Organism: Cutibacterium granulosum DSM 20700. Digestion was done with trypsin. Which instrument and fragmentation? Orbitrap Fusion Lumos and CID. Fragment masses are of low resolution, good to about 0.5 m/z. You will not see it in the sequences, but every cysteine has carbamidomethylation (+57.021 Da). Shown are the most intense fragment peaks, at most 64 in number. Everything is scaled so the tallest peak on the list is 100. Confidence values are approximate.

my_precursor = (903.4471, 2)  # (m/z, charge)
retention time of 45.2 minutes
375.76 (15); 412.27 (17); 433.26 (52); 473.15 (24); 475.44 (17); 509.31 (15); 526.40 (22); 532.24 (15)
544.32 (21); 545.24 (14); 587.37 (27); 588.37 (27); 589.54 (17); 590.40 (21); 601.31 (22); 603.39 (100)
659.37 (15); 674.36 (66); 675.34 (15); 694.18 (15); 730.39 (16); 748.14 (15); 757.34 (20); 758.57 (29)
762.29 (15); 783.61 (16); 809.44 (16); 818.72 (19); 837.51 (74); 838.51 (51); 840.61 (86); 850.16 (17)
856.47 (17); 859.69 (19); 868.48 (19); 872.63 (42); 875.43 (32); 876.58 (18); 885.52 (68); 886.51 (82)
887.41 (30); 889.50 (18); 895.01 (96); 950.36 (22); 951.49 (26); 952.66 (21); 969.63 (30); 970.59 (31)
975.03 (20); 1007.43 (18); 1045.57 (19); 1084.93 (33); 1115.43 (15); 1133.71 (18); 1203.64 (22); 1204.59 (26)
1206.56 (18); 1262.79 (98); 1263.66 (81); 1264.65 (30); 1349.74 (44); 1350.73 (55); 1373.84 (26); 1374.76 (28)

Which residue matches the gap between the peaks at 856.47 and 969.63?
Between the peaks lies a gap of 113.16, matching leucine or isoleucine (L/I), for which the residue mass is 113.08.

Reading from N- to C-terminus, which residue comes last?
Arginine (R).

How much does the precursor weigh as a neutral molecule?
Computed: 1804.880 Da. Method: (m/z − 1.00728) × 2.

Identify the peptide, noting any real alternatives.
AVTGQSPSQIYAGIEER
Confidence in the match: 90%

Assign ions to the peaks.
433.26 [y3], 526.40 [b6-H2O], 544.32 [b6], 603.39 [y5], 674.36 [y6], 675.34 [y6 iso1], 818.72 [y15++], 837.51 [y7], 838.51 [y7 iso1], 856.47 [b9], 951.49 [b10-H2O], 969.63 [b10], 1203.64 [b12], 1262.79 [y11], 1263.66 [y11 iso1], 1349.74 [y12], 1373.84 [b14]